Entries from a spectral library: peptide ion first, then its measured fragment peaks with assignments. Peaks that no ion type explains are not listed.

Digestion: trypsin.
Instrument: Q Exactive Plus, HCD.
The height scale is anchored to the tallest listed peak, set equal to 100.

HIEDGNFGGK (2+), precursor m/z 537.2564
120.081	39	imm F
129.102	100	y1-H2O
130.086	27	y1-NH3
147.113	30	y1
186.124	15	y2-H2O
187.107	6	y2-NH3
204.134	48	y2
223.155	74	a2
251.150	28	b2
261.156	11	y3
362.184	4	b3-H2O
390.212	7	y4-H2O
408.226	6	y4
579.293	6	y6
694.318	3	y7
Conf.: 99%

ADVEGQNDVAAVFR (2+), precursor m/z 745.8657
120.081	96	imm F
143.118	15	VA-CO internal
158.093	19	y1-NH3
159.077	20	a2
169.061	28	b2-H2O
171.113	16	VA internal
175.119	100	y1
186.088	31	GQ internal
187.071	42	b2
187.108	44	DV-CO internal
201.124	57	VE-CO internal
215.103	13	DV internal
229.118	44	VE internal
242.151	21	VAA internal
258.145	19	a3
286.139	48	b3
305.161	21	y2-NH3
322.187	75	y2
421.256	25	y3
492.296	38	y4
563.329	79	y5
662.395	47	y6
777.429	15	y7
891.470	41	y8
1205.594	23	y11
Conf.: 99%

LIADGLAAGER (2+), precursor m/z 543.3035
157.109	5	y1-H2O
158.092	15	y1-NH3
175.119	62	y1
199.180	100	a2
227.175	24	b2
242.150	7	GLA internal
244.093	4	ADG internal
432.221	6	y4
503.256	9	y5
673.363	24	y7
788.384	5	y8
859.425	25	y9
Conf.: 99%